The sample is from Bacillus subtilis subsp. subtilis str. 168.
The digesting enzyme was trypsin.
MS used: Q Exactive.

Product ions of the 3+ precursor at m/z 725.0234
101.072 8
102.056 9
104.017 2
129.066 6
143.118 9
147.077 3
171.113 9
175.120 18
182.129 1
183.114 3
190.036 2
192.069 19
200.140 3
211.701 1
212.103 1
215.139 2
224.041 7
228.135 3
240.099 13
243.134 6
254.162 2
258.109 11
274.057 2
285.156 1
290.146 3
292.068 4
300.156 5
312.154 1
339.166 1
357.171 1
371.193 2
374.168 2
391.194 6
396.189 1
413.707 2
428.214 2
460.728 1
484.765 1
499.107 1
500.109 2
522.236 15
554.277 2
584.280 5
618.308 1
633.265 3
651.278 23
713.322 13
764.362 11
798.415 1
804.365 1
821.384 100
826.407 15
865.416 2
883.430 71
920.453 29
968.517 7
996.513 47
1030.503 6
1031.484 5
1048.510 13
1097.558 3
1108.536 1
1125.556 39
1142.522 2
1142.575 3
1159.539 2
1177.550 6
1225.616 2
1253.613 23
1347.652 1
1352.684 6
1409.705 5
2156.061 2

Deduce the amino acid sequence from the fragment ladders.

A neutral mass of 2172.048 Da follows from the precursor at m/z 725.0234 with charge 3+.

Here is the y series, read from the C-terminus and starting from water plus a proton (19.018):
y1 175.120: +156.102 = R
y2 290.146: +115.026 = D
y3 391.194: +101.048 = T
y4 522.236: +131.042 = M
y5 651.278: +129.042 = E
y6 764.362: +113.084 = L/I
y7 821.384: +57.022 = G
y8 920.453: +99.069 = V
y9 1048.510: +128.057 = Q
y10 1177.550: +129.040 = E
y12 1347.652: +170.102 = a gap that fits A + V, or G + L/I (order open)
Remaining mass between the last y ion and MH+: 825.40 = residues not identified by this step

b ions, from the N-terminus, starting at a proton (1.007):
b2 254.162: +253.155 = a gap that fits P + R (order open)
b? 584.280: +330.118 = residues not identified by this step
b? 713.322: +129.042 = E
b? 826.407: +113.085 = L/I
b? 883.430: +57.023 = G
b? 996.513: +113.083 = L/I
b? 1125.556: +129.043 = E
b? 1253.613: +128.057 = Q
b? 1352.684: +99.071 = V
b? 1409.705: +57.021 = G

That gives [253.155][330.118]ELGLEQVGLEMTDR; these steps do not settle the rest. L = Leu or Ile.

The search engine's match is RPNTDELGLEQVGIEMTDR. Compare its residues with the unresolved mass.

The gap of 253.155 is RP, calculated 253.154.
The gap of 330.118 is NTD, calculated 330.118.
Total: 2172.048 Da calculated, 2172.048 Da from the precursor.

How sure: secure
Explained peaks:
mz,ion
101.072,imm Q
102.056,imm E
143.118,int LG-28
171.113,int LG
175.120,y(1)
200.140,int QV-28
212.103,int PN
215.139,int EL-28
228.135,int QV
240.099,int EQ-18
243.134,int EL
254.162,b(2)
258.109,int EQ
285.156,int QVG
290.146,y(2)
300.156,int ELG
371.193,int LEQ
374.168,y(3)-17
391.194,y(3)
413.707,b(7)^2+
428.214,int GLEQ
460.728,y(8)^2+
522.236,y(4)
554.277,b(10)-18^2+
584.280,b(5)
618.308,b(11)-18^2+
633.265,y(5)-18
651.278,y(5)
713.322,b(6)
764.362,y(6)
798.415,a(7)
804.365,y(7)-17
821.384,y(7)
826.407,b(7)
865.416,b(8)-18
883.430,b(8)
920.453,y(8)
968.517,a(9)
996.513,b(9)
1030.503,y(9)-18
1031.484,y(9)-17
1048.510,y(9)
1097.558,a(10)
1108.536,b(10)-17
1125.556,b(10)
1159.539,y(10)-18
1177.550,y(10)
1225.616,a(11)
1253.613,b(11)
1347.652,y(12)
1352.684,b(12)
1409.705,b(13)